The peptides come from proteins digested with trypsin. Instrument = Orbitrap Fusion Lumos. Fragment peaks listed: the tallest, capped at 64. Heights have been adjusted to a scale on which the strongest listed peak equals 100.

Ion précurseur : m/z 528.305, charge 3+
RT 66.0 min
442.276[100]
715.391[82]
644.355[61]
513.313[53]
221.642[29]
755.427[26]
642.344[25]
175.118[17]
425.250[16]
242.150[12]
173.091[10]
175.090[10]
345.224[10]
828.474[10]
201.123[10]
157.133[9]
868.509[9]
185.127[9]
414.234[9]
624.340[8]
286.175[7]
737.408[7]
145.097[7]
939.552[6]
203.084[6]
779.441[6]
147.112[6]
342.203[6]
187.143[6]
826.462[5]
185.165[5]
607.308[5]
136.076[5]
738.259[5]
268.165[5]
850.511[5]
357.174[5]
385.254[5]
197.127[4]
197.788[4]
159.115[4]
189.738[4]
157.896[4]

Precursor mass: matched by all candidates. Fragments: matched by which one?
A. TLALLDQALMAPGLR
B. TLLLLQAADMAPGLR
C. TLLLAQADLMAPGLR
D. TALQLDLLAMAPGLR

Candidate D, TALQLDLLAMAPGLR. Matched ions (b and y): 11 for A, 7 for B, 8 for C and 15 for D.

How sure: 99%
Ions assigned:
y1	175.118
y3	345.224
y4	442.276
y4^2+	221.642
y5	513.313
y6	644.355
y7	715.391
y8	828.474
b2	173.091
b3	286.175
b4	414.234
b6	642.344
b7	755.427
b8	868.509
b9	939.552
y4-NH3	425.250
b3-H2O	268.165
b6-H2O	624.340
a2	145.097
AL-CO internal	157.133
AM-CO internal	175.090
AL internal	185.127
AM internal	203.084
LQ internal	242.150
LDL internal	342.203
QLD internal	357.174